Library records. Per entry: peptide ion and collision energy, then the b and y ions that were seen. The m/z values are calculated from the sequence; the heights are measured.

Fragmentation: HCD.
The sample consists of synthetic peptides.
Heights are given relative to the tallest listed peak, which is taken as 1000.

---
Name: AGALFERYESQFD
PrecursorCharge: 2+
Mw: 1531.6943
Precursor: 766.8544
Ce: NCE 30
mz_values: [129.066, 134.045, 200.103, 281.113, 313.187, 460.255, 496.204, 519.256, 562.772, 626.801, 700.336, 745.399, 908.462, 944.411, 1037.505, 1073.453, 1124.537, 1220.522, 1252.596, 1333.606]
intensity_values: [120, 90, 770, 1000, 210, 80, 50, 140, 90, 80, 70, 240, 120, 140, 760, 280, 440, 530, 980, 90]
annotation: ["b2", "y1", "b3", "y2", "b4", "b5", "y4", "b9^2", "b10^2", "b11^2", "b12^2", "b7", "b8", "y7", "b9", "y8", "b10", "y9", "b11", "y10"]

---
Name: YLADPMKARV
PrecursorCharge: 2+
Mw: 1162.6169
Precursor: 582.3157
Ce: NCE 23
mz_values: [277.155, 345.224, 348.192, 351.210, 408.723, 444.242, 463.219, 500.784, 523.776, 701.413, 816.440, 887.477]
intensity_values: [530, 60, 120, 160, 170, 580, 380, 310, 140, 1000, 280, 820]
annotation: ["b2", "y3", "b3", "y6^2", "y7^2", "y8^2", "b4", "y9^2", "b9^2", "y6", "y7", "y8"]

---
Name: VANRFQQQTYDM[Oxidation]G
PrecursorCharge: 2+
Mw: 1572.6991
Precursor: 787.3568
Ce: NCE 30
mz_values: [171.113, 223.075, 285.156, 338.102, 422.725, 441.257, 486.754, 501.165, 537.278, 588.325, 602.213, 676.323, 716.384, 730.271, 844.442, 972.501, 1073.549, 1236.612, 1351.639, 1403.601]
intensity_values: [100, 950, 30, 1000, 50, 310, 130, 300, 200, 260, 210, 150, 830, 80, 690, 720, 630, 650, 530, 40]
annotation: ["b2", "y2", "b3", "y3", "b7^2", "b4", "b8^2", "y4", "b9^2", "b5", "y5", "b11^2", "b6", "y6", "b7", "b8", "b9", "b10", "b11", "y11"]

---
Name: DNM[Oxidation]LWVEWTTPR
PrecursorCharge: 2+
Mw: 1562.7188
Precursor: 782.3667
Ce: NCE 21
mz_values: [175.119, 230.077, 272.172, 373.219, 377.113, 474.267, 490.197, 660.346, 667.832, 676.276, 724.853, 775.344, 789.389, 888.457, 904.387, 1074.537, 1090.466, 1187.621, 1191.514, 1292.562, 1334.656]
intensity_values: [20, 60, 480, 520, 700, 300, 520, 490, 220, 550, 30, 330, 810, 1000, 180, 920, 130, 290, 160, 50, 30]
annotation: ["y1", "b2", "y2", "y3", "b3", "y4", "b4", "y5", "y10^2", "b5", "y11^2", "b6", "y6", "y7", "b7", "y8", "b8", "y9", "b9", "b10", "y10"]